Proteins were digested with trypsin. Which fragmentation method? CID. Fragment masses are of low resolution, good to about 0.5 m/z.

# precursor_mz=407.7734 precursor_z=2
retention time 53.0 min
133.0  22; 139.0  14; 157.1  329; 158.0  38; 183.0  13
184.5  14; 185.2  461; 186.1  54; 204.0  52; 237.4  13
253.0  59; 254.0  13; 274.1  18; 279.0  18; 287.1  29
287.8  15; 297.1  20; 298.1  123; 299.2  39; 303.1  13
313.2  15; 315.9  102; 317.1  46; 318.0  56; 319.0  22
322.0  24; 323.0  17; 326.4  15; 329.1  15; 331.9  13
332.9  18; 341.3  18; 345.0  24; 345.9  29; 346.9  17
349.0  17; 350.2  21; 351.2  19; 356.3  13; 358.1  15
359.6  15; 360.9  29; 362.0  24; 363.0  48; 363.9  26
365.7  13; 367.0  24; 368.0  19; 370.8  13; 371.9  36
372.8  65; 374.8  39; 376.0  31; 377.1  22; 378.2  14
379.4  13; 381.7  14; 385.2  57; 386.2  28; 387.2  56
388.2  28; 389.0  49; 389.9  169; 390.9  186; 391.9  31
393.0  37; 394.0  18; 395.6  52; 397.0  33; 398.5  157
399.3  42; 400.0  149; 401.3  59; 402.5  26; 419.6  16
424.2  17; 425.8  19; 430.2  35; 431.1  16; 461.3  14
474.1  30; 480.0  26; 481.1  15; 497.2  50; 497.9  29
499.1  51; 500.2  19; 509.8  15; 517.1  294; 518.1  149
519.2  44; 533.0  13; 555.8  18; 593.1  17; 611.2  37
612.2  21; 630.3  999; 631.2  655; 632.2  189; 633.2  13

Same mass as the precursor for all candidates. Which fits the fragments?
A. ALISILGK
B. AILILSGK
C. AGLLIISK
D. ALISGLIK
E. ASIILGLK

Answer A: ALISILGK. How many b and y ions does each candidate match? 12 for A, 8 for B, 3 for C, 9 for D and 7 for E.

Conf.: 0.98
Identified fragments: 157.1 is a2, 185.2 is b2, 204.0 is y2, 298.1 is b3, 315.9 is y6^2, 367.0 is b4-H2O, 385.2 is b4, 398.5 is precursor-H2O^2, 430.2 is y4, 517.1 is y5, 611.2 is b6, 630.3 is y6